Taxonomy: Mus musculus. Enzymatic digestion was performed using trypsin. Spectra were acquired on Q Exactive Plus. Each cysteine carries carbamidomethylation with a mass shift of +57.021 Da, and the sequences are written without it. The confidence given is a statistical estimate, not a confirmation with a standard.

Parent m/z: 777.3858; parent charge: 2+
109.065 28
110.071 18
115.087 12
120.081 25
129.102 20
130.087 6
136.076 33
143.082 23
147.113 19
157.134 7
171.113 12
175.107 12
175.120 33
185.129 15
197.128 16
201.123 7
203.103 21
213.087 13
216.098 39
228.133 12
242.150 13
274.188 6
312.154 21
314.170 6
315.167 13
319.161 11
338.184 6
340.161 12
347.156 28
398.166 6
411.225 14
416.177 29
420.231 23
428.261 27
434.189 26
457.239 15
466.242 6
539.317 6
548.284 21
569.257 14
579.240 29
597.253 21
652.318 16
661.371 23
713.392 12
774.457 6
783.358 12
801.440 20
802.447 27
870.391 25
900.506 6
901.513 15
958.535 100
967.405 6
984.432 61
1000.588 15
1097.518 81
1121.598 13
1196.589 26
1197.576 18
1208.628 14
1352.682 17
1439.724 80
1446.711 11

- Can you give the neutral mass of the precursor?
  The m/z less the proton mass (1.00728), all multiplied by 2, is 1552.757 Da.

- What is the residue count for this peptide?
  Its length is 13 residues.

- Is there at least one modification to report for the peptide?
  None to report.

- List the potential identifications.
  AASQVLNSMWQYR
Confidence: 0.90

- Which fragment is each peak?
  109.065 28 none
110.071 18 none
115.087 12 a2
120.081 25 none
129.102 20 none
130.087 6 none
136.076 33 Imm-Y
143.082 23 b2
147.113 19 none
157.134 7 none
171.113 12 none
175.107 12 none
175.120 33 y1
185.129 15 none
197.128 16 none
201.123 7 none
203.103 21 none
213.087 13 none
216.098 39 none
228.133 12 none
242.150 13 none
274.188 6 none
312.154 21 none
314.170 6 none
315.167 13 int SQV
319.161 11 none
338.184 6 y2
340.161 12 b4-H2O
347.156 28 none
398.166 6 none
411.225 14 none
416.177 29 none
420.231 23 none
428.261 27 none
434.189 26 none
457.239 15 b5
466.242 6 y3
539.317 6 none
548.284 21 none
569.257 14 none
579.240 29 none
597.253 21 none
652.318 16 y4
661.371 23 none
713.392 12 none
774.457 6 none
783.358 12 y5
801.440 20 none
802.447 27 none
870.391 25 y6
900.506 6 none
901.513 15 none
958.535 100 none
967.405 6 y7-NH3
984.432 61 y7
1000.588 15 none
1097.518 81 y8
1121.598 13 none
1196.589 26 y9
1197.576 18 none
1208.628 14 none
1352.682 17 none
1439.724 80 none
1446.711 11 none